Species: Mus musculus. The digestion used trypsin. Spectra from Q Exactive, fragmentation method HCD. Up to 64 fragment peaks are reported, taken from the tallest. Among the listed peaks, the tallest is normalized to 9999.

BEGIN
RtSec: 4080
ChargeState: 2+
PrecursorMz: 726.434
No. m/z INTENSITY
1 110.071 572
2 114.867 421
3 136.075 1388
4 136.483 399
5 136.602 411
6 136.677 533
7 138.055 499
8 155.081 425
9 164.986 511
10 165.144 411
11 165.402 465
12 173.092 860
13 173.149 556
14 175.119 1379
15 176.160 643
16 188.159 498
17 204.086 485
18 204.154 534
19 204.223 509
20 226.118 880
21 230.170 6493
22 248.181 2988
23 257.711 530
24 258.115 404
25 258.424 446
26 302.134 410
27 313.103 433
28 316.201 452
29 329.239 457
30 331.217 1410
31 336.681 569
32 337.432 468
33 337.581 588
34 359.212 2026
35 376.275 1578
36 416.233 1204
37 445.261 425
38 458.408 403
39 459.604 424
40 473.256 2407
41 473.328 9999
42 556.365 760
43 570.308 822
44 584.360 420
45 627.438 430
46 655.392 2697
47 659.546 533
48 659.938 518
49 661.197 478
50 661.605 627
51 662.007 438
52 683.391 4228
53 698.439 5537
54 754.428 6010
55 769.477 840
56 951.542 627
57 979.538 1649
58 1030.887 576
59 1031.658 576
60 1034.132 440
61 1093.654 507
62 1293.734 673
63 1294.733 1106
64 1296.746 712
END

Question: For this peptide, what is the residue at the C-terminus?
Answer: K = lysine.

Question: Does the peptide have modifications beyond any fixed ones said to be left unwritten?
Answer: Affirmative: a TMT 6/10/11-plex tag on the N-terminus and a TMT 6/10/11-plex tag on K10.

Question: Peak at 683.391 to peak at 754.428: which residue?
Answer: The gap amounts to 71.037; the matching residue is alanine (A) at residue mass 71.037.

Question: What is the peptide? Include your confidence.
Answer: (tmt)-EGGPLAPQPK(tmt) (confident, 99%)

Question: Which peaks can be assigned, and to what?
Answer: 155.08 int(GP); 226.12 int(PQ); 230.17 tag ion; 331.22 a1; 359.21 b1; 376.28 y1; 416.23 b2; 445.26 a3; 473.26 b3; 473.33 y2; 570.31 b4; 584.36 y3-NH3; 655.39 a5; 683.39 b5; 698.44 y4; 754.43 b6; 769.48 y5; 951.54 a8; 979.54 b8; 1093.65 y9

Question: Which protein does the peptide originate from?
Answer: Inactive rhomboid protein 1 (Rhbdf1, Q6PIX5), residues 329 to 338.

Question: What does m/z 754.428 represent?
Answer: That's b6 at m/z 754.428, in other words the first 6 residues (EGGPLA), charge 1+.

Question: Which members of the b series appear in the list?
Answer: b1, b2, b3, b4, b5, b6 and b8.